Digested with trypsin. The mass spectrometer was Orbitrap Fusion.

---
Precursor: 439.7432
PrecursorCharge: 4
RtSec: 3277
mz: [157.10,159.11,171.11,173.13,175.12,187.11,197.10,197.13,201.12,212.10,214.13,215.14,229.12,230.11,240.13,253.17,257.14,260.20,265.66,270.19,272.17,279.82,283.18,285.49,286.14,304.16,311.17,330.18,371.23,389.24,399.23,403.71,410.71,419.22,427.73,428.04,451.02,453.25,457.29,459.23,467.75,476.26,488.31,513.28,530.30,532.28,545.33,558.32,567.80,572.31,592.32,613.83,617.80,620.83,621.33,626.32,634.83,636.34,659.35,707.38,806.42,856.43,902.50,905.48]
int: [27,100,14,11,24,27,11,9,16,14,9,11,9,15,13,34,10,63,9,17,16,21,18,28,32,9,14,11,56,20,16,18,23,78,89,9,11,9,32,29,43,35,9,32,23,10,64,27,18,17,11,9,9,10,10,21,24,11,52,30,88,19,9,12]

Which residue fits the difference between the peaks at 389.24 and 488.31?
Difference 99.07, in line with valine (V) (residue mass 99.07).

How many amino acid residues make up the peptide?
15 residues.

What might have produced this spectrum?
  LRENQGRPPYGVELK	0.99

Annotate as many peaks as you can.
157.10	internal-GV
201.12	internal-VE-CO
214.13	internal-GR
229.12	internal-VE
253.17	b2-NH3
257.14	b4^2
260.20	y2
270.19	b2
285.49	b7^3
286.14	internal-GVE
371.23	y3-H2O
389.24	y3
399.23	b3
419.22	b7-NH3^2
427.73	b7^2
453.25	y12^3
467.75	b8-NH3^2
476.26	b8^2
488.31	y4
513.28	b4
545.33	y5
558.32	y10^2
613.83	y11-NH3^2
626.32	b11-NH3^2
634.83	b11^2
902.50	y8

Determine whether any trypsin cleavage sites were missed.
1 (after R2).

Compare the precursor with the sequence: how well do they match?
The m/z calculates to 439.7430, so the error is +0.5 ppm.